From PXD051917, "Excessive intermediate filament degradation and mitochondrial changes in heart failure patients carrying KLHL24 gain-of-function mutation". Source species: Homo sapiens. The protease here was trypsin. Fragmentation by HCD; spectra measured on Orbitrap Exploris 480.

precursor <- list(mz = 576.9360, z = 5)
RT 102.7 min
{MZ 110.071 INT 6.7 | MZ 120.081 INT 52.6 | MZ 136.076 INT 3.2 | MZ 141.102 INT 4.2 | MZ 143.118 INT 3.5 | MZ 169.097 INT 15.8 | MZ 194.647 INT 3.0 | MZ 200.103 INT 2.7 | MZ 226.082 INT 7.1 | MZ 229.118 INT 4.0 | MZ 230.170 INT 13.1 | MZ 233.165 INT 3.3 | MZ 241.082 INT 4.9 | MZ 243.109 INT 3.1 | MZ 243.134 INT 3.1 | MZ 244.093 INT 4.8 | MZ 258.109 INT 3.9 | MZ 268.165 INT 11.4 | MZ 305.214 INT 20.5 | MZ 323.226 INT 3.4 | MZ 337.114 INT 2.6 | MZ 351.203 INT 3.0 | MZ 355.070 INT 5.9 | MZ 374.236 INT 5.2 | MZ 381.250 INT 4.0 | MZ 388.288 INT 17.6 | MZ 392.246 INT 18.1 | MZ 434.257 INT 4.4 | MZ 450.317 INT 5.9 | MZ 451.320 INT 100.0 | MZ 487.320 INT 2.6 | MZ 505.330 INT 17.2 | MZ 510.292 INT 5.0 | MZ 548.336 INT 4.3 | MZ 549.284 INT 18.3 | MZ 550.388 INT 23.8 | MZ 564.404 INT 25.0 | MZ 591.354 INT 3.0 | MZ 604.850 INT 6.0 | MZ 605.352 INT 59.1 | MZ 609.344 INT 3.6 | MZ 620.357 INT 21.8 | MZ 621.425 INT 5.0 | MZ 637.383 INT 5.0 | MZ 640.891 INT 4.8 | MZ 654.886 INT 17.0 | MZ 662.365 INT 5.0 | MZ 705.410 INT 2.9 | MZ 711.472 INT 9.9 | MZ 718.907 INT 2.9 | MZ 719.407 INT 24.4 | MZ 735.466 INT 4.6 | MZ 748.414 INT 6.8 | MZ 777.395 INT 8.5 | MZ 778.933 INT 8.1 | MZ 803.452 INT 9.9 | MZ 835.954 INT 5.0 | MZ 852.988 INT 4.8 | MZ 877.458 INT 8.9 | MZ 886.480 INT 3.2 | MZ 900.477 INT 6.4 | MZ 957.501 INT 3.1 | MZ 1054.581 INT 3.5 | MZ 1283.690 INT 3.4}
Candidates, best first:
1. [TMTpro]-EDLDK[TMTpro]VEPAVIEAQNAVK[TMTpro]: 99%
Modifications: a TMTpro tag on the N-terminus, a TMTpro tag on K5 and a TMTpro tag on K18; Calculated mass: 2879.6426 Da; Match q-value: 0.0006; From protein: Cytoplasmic dynein 1 heavy chain 1 (DYNC1H1, Q14204); Protein positions: 3280-3297; Taxon: Homo sapiens; Measured neutral mass: 2879.644 Da
Ions assigned: 451.320 -> y1; 550.388 -> y2; 621.425 -> y3; 735.466 -> y4; 434.257 -> b1; 549.284 -> b2; 662.365 -> b3; 777.395 -> b4; 605.352 -> b5++; 654.886 -> b6++; 719.407 -> b7++; 803.452 -> b9++; 852.988 -> b10++; 141.102 -> int. PA-CO; 169.097 -> int. PA; 200.103 -> int. AQ; 229.118 -> int. DL; 243.109 -> int. QN; 243.134 -> int. IE; 268.165 -> int. PAV; 381.250 -> int. PAVI; 510.292 -> int. PAVIE; 548.336 -> int. DK[TMTpro]; 305.214 -> whole tag
Likely also present: [TMTpro]-SLDQEIARPLENENQEFLK[TMTpro] (5+, m/z 577.12): 505.330 -> b2; 564.404 -> y2; 620.357 -> b3; 711.472 -> y3; 748.414 -> b4; 877.458 -> b5